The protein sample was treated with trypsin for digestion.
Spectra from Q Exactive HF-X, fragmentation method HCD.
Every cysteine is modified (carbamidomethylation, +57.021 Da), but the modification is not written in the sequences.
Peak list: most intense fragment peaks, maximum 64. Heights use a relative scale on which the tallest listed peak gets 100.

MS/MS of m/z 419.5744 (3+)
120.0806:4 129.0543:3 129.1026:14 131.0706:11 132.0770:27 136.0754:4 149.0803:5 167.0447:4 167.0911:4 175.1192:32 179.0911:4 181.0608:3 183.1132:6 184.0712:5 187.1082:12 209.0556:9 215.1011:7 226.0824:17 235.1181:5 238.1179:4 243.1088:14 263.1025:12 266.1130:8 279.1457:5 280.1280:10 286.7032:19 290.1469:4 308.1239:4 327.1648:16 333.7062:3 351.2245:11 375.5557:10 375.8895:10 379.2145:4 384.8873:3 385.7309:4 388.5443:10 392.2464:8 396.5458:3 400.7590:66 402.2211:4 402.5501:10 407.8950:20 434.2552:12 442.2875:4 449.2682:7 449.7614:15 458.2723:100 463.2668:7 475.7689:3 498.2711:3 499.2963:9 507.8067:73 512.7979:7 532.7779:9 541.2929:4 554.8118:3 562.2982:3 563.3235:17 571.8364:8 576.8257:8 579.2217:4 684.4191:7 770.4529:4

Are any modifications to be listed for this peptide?
No, nothing to report.

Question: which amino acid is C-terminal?
R, that is, arginine.

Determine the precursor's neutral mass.
Neutral mass: 1255.701 Da; formula: (m/z − 1.00728) × 3.

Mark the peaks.
y1 +R (175.1192); y4²⁺ +IKR (286.7032); y5²⁺ +E (351.2245); y6²⁺ +V (400.7590); y7²⁺ +D (458.2723); y8²⁺ +V (507.8067); y9²⁺ +Q (571.8364); b2 +NQ (243.1088); y3-NH3 (442.2875); y5-NH3 (684.4191); y6-NH3²⁺ (392.2464); y7-H2O²⁺ (449.2682); y7-NH3²⁺ (449.7614); y8-NH3²⁺ (499.2963); y9-NH3²⁺ (563.3235); b2-NH3 (226.0824); int. VD-CO (187.1082); int. VD (215.1011)

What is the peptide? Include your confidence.
NQVDVEIKRR
How sure: 99%

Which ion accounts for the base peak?
The m/z 458.2723 peak is y7²⁺, meaning the last 7 residues (DVEIKRR), charge 2+.

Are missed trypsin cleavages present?
Missed after K8 and R9; count 2.